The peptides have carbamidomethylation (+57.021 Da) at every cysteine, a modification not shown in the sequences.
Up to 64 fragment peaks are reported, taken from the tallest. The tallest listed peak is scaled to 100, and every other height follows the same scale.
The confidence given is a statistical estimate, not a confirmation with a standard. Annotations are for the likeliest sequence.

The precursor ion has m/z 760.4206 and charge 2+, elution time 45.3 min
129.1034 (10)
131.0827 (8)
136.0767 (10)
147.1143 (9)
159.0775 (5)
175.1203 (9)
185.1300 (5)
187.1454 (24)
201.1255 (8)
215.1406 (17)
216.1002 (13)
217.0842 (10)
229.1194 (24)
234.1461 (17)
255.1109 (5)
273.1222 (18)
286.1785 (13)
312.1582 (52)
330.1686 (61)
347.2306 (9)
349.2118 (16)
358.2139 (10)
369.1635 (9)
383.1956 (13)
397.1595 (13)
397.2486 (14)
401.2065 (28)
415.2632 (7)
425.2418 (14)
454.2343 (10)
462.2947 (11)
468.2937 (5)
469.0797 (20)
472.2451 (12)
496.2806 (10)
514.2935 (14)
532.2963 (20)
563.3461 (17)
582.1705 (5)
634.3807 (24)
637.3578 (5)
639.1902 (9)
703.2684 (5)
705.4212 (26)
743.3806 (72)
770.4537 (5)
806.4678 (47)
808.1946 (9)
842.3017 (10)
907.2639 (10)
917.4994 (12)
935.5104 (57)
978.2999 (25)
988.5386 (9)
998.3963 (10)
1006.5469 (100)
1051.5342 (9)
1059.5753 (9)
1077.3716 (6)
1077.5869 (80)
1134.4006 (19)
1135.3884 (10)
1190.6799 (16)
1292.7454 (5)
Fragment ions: {"y10+": 1006.5469, "y11+": 1077.5869, "b3+": 330.1686, "y9+": 935.5104, "b3-H2O+": 312.1582, "y8+": 806.4678, "int(DTLA)": 401.2065, "y7+": 705.4212, "y6+": 634.3807, "b2+": 229.1194, "int(TL-CO)": 187.1454, "int(TL)": 215.1406, "y5+": 563.3461, "y3+": 349.2118, "y12+": 1190.6799, "b4-H2O+": 425.2418, "b5+": 514.2935, "int(TLA)": 286.1785, "y9-H2O+": 917.4994, "y4+": 462.2947, "int(DT)": 217.0842, "y1-H2O+": 129.1034, "b5-H2O+": 496.2806, "y10-H2O+": 988.5386, "y1+": 147.1143, "y11-H2O+": 1059.5753, "a2+": 201.1255, "int(LA)": 185.1300, "y13-H2O++": 637.3578}
Candidates:
* LDTLAAETAATLTTK (99%)
Chemical formula: C65H114N16O25 | Monoisotopic mass: 1518.8141 Da | Protein match: Ribonucleoside-diphosphate reductase large subunit (RRM1, P23921) | Protein positions: 56-70 | Measured neutral mass: 1518.827 Da | Order taken from the database: L1-D2

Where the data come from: Sampled organism(s): Homo sapiens. Fragmentation method: HCD.